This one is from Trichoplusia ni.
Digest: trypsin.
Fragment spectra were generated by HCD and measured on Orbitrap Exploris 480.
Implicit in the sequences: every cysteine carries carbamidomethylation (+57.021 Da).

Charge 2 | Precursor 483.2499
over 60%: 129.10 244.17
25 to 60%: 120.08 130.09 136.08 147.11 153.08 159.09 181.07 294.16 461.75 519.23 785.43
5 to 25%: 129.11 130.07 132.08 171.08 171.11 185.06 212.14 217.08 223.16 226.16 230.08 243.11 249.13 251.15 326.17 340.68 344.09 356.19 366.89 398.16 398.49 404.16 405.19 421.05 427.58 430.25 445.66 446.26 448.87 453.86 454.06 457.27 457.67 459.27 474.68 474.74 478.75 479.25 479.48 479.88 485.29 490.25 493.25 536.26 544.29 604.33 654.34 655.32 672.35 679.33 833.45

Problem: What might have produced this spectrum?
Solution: {"(+43.01)-HLQNWPK": "good"}

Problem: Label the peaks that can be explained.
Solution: 147.11 [y1]; 244.17 [y2]; 430.25 [y3]; 544.29 [y4]; 672.35 [y5]; 785.43 [y6]; 181.07 [b1]; 294.16 [b2]; 536.26 [b4]; 129.10 [y1-H2O]; 130.09 [y1-NH3]; 226.16 [y2-H2O]; 655.32 [y5-NH3]; 405.19 [b3-NH3]; 519.23 [b4-NH3]; 153.08 [a1]; 474.74 [p-NH3++]; 356.19 [int. LQN]; 159.09 [immonium W]

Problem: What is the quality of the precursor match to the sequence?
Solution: Error in ppm: -2.7 (calculated m/z 483.2512).

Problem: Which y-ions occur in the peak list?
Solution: y1, y2, y3, y4, y5 and y6.